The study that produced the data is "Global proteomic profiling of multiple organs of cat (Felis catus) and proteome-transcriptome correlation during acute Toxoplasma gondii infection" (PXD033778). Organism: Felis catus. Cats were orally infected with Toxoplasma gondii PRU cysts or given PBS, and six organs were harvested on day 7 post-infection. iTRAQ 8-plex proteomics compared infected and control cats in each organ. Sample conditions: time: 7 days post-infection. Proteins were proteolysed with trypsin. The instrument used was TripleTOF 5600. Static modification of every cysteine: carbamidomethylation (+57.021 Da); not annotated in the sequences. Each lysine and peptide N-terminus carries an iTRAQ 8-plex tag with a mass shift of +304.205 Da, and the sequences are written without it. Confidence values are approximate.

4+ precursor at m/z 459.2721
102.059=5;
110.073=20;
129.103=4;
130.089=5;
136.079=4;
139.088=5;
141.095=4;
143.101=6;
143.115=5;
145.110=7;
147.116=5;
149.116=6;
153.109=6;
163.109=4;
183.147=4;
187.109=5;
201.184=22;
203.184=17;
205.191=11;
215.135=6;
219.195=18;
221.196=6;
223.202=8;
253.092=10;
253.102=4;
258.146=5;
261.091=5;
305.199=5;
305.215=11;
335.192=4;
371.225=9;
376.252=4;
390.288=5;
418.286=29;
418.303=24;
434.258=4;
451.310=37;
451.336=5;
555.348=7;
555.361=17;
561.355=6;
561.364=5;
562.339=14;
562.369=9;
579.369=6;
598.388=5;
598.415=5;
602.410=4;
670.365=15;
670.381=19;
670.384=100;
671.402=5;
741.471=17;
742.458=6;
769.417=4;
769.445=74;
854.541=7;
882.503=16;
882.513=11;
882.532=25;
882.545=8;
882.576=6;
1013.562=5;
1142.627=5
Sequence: LHDVLMELQK
Reliability: 99%
PTMs: only the fixed ones; Monoisotopic mass: 1833.0644 Da; Precursor mass error: -2.8 ppm; Matched intensity: 35%; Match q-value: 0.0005; Protein match: Utrophin (UTRN, A0ABI7X2K6); Protein positions: 418-427; Protein's organism: Felis catus; Residues the ladder does not order: none
Assignments: 451.310 is y1, 579.369 is y2, 418.303 is b1, 555.361 is b2, 670.381 is b3, 769.445 is b4, 882.532 is b5, 1013.562 is b6, 1142.627 is b7, 561.364 is y2-H2O, 562.339 is y2-NH3, 854.541 is a5, 110.073 is immonium H